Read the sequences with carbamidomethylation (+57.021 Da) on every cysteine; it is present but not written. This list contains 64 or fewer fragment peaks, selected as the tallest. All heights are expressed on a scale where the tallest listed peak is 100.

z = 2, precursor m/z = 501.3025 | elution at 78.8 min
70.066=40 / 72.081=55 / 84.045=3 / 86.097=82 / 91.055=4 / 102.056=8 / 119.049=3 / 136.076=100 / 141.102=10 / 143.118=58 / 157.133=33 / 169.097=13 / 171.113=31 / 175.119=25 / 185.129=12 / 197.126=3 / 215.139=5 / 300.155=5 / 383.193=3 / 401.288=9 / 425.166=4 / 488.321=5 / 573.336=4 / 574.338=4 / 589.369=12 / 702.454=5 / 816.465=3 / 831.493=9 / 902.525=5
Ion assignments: [(175.119, "y1"), (401.288, "y3"), (488.321, "y4"), (589.369, "y5"), (702.454, "y6"), (831.493, "y7"), (902.525, "y8"), (171.113, "b2"), (300.155, "b3"), (143.118, "a2"), (215.139, "int. LT"), (72.081, "Imm-V"), (84.045, "Imm-E-H2O"), (86.097, "Imm-L/I"), (102.056, "Imm-E")]
Best match: VAELTSLLR (0.99)
Mods: none
Formula: C44H80N12O14
Precursor error: -1.2 ppm
Matched intensity: 57%
Bond coverage: 7 of 8
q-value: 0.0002
Measured neutral mass: 1000.590 Da

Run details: Organism of origin: Microbacterium sp. LEw-1055. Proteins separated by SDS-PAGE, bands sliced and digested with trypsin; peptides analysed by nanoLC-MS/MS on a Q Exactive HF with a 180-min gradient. Recorded for this sample: strain: Viu22. Protein cleavage by trypsin. Acquisition instrument: Q Exactive HF.